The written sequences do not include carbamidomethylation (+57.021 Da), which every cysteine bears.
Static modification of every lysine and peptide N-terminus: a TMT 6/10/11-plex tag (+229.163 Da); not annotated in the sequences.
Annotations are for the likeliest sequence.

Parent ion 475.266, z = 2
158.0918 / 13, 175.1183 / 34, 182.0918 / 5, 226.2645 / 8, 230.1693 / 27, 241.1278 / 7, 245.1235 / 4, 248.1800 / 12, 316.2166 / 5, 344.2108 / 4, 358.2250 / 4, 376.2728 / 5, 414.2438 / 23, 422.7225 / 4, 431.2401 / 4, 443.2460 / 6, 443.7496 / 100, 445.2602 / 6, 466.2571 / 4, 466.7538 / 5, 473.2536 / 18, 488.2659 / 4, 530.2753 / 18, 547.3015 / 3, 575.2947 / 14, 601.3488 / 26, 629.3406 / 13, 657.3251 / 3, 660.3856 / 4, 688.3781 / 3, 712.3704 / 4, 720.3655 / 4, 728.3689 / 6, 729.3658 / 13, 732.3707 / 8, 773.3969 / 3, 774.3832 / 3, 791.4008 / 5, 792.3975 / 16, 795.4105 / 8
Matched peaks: y1 175.12, tag ion 230.17, b4 575.29, y1-17 158.09, a1 316.22, precursor-17^2 466.75, a5 660.39, b2 431.24, b3 488.27, precursor-18^2 466.26, b1 344.21, y2-17 245.12, b5 688.38, a4 547.30
Putative peptide: NSGSLSR
Estimated probability: 99%
Mods: only the fixed ones; Molecular formula: C35[13C]4H69N12[15N]O14; Backbone bonds with an ion: 6 of 6; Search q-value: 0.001; From protein: PHD and RING finger domain-containing protein 1 (PHRF1, Q9P1Y6); Residues: 544-550; Order not fixed by the main ion series: none

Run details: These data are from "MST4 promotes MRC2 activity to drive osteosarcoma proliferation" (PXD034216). The biological source of the sample is Homo sapiens. Conditions of this sample: strain: SaOS-2; material: osteosarcoma cells; tmt mix: MST4 overexpression and empty vector control, three replicates each. The enzyme used for digestion was trypsin. Instrument: Orbitrap Fusion (fragmentation by HCD).